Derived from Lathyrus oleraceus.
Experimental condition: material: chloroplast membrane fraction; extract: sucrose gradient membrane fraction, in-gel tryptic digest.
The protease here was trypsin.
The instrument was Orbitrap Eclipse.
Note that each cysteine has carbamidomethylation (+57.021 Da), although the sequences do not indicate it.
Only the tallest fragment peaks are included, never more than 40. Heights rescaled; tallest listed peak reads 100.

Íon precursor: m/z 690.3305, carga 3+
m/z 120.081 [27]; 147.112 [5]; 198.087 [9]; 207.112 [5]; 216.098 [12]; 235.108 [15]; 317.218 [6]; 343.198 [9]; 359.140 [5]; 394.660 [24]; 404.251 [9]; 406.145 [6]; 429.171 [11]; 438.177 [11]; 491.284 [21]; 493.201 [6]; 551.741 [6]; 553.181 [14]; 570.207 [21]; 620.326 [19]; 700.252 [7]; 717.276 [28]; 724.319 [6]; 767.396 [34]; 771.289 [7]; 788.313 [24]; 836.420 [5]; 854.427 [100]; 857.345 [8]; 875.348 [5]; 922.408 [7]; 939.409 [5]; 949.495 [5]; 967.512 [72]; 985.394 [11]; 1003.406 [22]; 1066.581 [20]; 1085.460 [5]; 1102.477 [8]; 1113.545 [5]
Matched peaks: 147.11: y1, 317.22: y3, 404.25: y4, 491.28: y5, 620.33: y6, 767.40: y7, 854.43: y8, 967.51: y9, 1066.58: y10, 570.21: b4, 717.28: b5, 788.31: b6, 875.35: b7, 1003.41: b8, 1102.48: b9, 836.42: y8-H2O, 949.50: y9-H2O, 406.15: b3-NH3, 553.18: b4-NH3, 700.25: b5-NH3, 724.32: b6-CH4SO, 771.29: b6-NH3, 939.41: b8-CH4SO, 985.39: b8-H2O, 198.09: int SQ-H2O, 207.11: int SF-CO, 216.10: int SQ, 235.11: int SF, 120.08: imm F
What it could be:
- QM(ox)FM(ox)FASQVLSFESSGIK	99%
Modifications: oxidation on M2 and oxidation on M4
Elemental formula: C92H141N21O29S2
Mass error: +2.5 ppm
Matched intensity: 85%
Cleavages seen: 13 of 17
Protein match: ABC transporter B member 28 (KIW84_013051, A0A9D5GX69)
Position in protein: 311-328
Taxon: Pisum sativum
Observed mass: 2067.970 Da
Order not shown by the fragments: Q1-M4, G16-I17